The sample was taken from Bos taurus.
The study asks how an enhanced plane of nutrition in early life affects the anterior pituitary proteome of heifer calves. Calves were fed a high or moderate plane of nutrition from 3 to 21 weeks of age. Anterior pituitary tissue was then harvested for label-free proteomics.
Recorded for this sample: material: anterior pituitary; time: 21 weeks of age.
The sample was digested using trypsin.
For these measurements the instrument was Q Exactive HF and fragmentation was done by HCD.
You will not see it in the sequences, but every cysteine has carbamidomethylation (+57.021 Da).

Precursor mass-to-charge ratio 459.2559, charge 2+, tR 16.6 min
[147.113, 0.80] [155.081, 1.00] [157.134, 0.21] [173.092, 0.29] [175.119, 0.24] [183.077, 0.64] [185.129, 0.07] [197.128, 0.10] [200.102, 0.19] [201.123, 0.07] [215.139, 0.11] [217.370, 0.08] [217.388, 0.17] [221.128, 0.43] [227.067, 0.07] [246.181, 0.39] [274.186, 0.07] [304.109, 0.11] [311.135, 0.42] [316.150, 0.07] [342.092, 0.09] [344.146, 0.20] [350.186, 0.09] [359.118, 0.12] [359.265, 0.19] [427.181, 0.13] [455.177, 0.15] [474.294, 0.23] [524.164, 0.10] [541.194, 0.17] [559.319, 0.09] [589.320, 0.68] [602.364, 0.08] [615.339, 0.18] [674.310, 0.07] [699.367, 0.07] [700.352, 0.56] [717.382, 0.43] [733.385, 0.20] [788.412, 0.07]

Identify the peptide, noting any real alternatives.
VTDVTQVR - strong, 95%

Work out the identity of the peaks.
717.382 is y6; 175.119 is y1; 602.364 is y5; 274.186 is y2; 201.123 is b2; 316.150 is b3

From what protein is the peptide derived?
Copper homeostasis protein cutC homolog (CUTC, H7BWV5), residues 287 to 294.

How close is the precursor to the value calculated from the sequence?
Calc. m/z 459.2562, error -0.6 ppm.